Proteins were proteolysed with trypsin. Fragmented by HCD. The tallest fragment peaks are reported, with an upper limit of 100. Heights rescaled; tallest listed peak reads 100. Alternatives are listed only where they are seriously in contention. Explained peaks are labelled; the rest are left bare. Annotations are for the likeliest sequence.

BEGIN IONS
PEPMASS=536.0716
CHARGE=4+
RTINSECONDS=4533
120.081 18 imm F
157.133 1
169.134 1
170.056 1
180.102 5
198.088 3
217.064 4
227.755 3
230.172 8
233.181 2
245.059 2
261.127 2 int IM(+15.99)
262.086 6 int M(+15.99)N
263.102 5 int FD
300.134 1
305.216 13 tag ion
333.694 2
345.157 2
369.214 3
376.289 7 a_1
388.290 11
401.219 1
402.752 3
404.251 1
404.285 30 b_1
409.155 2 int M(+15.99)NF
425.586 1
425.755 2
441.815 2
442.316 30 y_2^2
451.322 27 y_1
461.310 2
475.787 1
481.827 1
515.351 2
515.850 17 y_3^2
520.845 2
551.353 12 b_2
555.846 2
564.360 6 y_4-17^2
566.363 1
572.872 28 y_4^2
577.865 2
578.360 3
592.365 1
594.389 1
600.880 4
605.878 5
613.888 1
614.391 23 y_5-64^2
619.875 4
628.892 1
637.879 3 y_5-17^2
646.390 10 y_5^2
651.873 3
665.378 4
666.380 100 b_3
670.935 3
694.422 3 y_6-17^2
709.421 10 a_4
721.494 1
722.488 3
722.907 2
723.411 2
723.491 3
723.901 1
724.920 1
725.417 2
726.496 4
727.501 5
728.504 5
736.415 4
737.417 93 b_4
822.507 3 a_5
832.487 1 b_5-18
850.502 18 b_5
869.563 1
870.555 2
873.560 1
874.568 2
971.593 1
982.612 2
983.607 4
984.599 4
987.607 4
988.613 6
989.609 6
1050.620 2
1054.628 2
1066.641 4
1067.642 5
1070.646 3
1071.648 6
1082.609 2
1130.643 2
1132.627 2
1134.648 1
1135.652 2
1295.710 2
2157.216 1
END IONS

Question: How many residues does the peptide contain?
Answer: Number of residues: 10.

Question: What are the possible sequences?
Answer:
1. (+304.21)-VFDAIM(+15.99)NFK(+304.21)K(+304.21)	secure

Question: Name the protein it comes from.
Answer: Elongation factor 2 (EEF2, P13639), residues 300 to 309.